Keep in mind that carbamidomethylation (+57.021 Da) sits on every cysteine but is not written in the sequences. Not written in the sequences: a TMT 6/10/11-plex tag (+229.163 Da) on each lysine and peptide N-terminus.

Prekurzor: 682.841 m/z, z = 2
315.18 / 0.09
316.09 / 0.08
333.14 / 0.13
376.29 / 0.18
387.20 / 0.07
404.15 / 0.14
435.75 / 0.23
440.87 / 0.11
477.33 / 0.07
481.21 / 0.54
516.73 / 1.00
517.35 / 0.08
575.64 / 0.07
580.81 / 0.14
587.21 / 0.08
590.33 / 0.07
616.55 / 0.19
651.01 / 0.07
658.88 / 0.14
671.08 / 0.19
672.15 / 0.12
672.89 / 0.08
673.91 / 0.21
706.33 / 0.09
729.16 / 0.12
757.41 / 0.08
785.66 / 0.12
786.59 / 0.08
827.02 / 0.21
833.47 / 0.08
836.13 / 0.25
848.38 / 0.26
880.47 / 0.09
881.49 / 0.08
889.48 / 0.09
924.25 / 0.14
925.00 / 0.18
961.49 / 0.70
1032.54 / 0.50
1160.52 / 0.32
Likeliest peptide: ISEECIAQW
Match probability: 99%
Calculated mass: 1363.6645 Da
Bonds covered: 4 of 8
Protein's organism: Homo sapiens
Observed mass: 1363.667 Da
Order not fixed by the main ion series: I1-C5
Annotated peaks: [(315.18, "a1 or y2-H2O"), (333.14, "y2"), (387.20, "y3-NH3"), (404.15, "y3"), (517.35, "y4"), (673.91, "p-H2O++"), (848.38, "b5"), (961.49, "b6"), (1032.54, "b7"), (1160.52, "b8")]

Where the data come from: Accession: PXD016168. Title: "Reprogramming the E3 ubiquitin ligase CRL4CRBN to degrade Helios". Organism: Homo sapiens. The sample: run type: fraction series; strain: Jurkat; material: cells; health: T-cell acute lymphoblastic leukemia cell line; time: 4 hours; tmt channels: vehicle (DMSO) x3, ALV1 1 µM, ALV2 1 µM; fraction: 3. For digestion, trypsin was used. Spectra from Orbitrap Fusion Lumos, fragmentation method CID. Low-resolution MS/MS; allow 0.5 m/z on fragment masses.